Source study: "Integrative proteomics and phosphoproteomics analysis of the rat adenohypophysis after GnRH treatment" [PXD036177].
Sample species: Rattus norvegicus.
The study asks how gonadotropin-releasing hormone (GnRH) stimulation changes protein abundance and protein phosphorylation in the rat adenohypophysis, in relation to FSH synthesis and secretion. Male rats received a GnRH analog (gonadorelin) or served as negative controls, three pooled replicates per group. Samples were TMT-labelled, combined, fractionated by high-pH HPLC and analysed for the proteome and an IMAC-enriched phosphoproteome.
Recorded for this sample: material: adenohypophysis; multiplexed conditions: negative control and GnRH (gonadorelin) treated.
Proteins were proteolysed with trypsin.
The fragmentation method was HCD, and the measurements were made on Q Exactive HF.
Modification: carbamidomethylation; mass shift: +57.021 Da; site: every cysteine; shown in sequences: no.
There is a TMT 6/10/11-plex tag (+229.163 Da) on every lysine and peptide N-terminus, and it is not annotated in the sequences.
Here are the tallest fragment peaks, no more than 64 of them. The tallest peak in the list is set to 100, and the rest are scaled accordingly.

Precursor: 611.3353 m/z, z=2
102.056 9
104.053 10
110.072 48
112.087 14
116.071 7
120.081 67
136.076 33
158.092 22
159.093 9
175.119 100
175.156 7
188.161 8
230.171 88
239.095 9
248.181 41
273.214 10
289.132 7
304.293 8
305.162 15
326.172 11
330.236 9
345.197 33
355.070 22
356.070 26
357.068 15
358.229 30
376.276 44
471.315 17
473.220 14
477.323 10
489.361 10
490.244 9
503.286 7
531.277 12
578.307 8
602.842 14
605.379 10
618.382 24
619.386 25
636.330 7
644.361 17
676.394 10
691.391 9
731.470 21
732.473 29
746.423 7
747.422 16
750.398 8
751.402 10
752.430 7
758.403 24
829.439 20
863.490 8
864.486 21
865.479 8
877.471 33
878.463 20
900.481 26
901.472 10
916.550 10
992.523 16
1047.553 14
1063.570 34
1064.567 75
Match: DWINAAFR (prob. 99%)
Mods: only the fixed ones; Molecular formula: C54[13C]4H85N14[15N]O14; Calculated monoisotopic mass: 1220.6505 Da; Share of listed intensity explained: 39%; Bonds covered: 7 of 7; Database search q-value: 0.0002; Organism: Rattus norvegicus
Labelled peaks:
112.087,immonium R-NH3
120.081,immonium F
158.092,y1-NH3
159.093,immonium W
175.119,y1
230.171,whole tag
305.162,y2-NH3
345.197,b1
503.286,a2
531.277,b2
578.307,y5
644.361,b3
691.391,y6
758.403,b4
829.439,b5
877.471,y7
900.481,b6
1047.553,b7